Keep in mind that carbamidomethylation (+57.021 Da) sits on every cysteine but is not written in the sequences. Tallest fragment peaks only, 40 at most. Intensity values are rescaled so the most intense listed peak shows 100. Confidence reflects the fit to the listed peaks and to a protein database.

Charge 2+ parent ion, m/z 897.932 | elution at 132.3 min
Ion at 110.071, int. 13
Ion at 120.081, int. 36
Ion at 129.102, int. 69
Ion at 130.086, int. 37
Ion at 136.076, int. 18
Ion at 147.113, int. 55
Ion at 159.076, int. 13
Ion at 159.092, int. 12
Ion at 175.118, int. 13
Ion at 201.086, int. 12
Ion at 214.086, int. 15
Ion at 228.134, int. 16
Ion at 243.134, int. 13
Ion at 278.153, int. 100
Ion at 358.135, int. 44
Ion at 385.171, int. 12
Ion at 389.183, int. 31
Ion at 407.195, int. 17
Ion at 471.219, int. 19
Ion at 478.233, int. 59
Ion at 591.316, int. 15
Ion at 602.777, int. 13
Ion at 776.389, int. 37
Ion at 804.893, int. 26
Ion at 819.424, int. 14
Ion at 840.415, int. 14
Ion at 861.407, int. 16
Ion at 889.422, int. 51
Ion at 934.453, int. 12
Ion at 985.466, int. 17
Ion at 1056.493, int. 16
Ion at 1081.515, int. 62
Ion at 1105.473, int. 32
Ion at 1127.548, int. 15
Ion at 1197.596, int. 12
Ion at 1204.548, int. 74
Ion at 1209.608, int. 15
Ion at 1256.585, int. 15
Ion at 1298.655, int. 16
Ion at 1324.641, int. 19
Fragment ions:
120.08: immonium F
129.10: y1-H2O
130.09: y1-NH3
147.11: y1
159.08: a2
201.09: internal-AE
228.13: internal-NL
278.15: y2
358.14: b4
389.18: y3-H2O
407.20: y3
471.22: b5
478.23: y4
591.32: y5
602.78: b11²⁺
776.39: y13²⁺
804.89: y14²⁺
819.42: y7
840.42: y15²⁺
861.41: b8
889.42: precursor-NH3²⁺
934.45: y8
1081.52: y9
1105.47: b10
1204.55: b11
1209.61: y10
1324.64: y11
Best hit: DAGNLDKFDEVIAEMK (very high)
Modified residues: none; Molecular formula: C77H123N19O28S; Matched intensity: 83%; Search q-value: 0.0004; Observed mass: 1793.849 Da

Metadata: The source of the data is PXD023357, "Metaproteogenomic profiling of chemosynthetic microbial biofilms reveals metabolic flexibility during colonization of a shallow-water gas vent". Recorded for this sample: organism: microbial mat metagenome (Epsilon- and Gammaproteobacteria); material: filamentous microbial biofilm; setting: shallow-water marine gas vent, about 3 m depth; extract: total protein, Laemmli buffer and urea, in-gel trypsin digest; method: label-free nanoLC-MS/MS, C18, Q Exactive HF, data-dependent acquisition. Proteins were proteolysed with trypsin.